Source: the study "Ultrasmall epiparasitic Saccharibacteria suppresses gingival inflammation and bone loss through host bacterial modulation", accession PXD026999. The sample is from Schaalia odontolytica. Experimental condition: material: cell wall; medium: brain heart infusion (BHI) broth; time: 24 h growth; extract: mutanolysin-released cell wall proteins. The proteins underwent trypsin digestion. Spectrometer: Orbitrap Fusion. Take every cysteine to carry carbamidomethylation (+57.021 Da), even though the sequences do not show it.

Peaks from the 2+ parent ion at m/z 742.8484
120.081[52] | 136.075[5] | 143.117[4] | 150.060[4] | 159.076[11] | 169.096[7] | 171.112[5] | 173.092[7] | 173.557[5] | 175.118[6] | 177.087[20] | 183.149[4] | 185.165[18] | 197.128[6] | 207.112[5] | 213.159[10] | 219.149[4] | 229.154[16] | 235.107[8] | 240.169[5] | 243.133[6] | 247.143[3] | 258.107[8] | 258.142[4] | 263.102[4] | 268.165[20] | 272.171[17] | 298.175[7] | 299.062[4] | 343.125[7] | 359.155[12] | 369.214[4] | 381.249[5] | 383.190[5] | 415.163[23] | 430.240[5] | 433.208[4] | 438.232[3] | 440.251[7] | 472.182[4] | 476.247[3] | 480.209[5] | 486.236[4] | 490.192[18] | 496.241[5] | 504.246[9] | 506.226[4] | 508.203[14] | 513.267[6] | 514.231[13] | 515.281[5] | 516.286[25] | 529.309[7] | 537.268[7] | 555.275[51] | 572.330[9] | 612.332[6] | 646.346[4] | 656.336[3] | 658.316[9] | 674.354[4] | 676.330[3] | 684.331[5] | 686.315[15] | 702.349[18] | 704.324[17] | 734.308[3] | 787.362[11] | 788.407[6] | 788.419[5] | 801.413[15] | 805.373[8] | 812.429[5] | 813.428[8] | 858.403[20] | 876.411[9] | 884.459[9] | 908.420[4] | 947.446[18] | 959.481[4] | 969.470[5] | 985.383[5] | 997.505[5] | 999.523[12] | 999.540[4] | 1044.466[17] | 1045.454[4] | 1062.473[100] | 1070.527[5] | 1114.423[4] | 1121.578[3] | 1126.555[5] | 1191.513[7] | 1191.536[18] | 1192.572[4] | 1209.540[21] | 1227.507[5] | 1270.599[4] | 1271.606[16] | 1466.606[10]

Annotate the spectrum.
177.09 = y2, 235.11 = b2, 508.20 = b5, 704.32 = b7, 805.37 = b8, 876.41 = b9, 947.45 = b10, 1062.47 = b11, 1209.54 = b12, 159.08 = y2-H2O, 258.14 = y3-H2O, 959.48 = y10-H2O, 490.19 = b5-H2O, 686.32 = b7-H2O, 787.36 = b8-H2O, 858.40 = b9-H2O, 1044.47 = b11-H2O, 1191.54 = b12-H2O, 207.11 = a2, 480.21 = a5, 676.33 = a7, 258.11 = int(AAD), 298.18 = int(TPV), 359.16 = int(TAAD), 369.21 = int(PVTA), 433.21 = int(ADFV), 440.25 = int(PVTAA), 555.28 = int(PVTAAD), 120.08 = immonium F

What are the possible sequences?
FSDGTPVTAADFVAS (99%)

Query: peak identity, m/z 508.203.
The m/z 508.203 peak is b5, meaning the first 5 residues (FSDGT), charge 1+.

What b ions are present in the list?
b2, b5, b7, b8, b9, b10, b11 and b12.

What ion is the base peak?
The peak at m/z 1062.473 is assigned to b11, which represents the first 11 residues (FSDGTPVTAAD), charge 1+.

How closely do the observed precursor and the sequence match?
m/z (calc) = 742.8488; error = -0.6 ppm.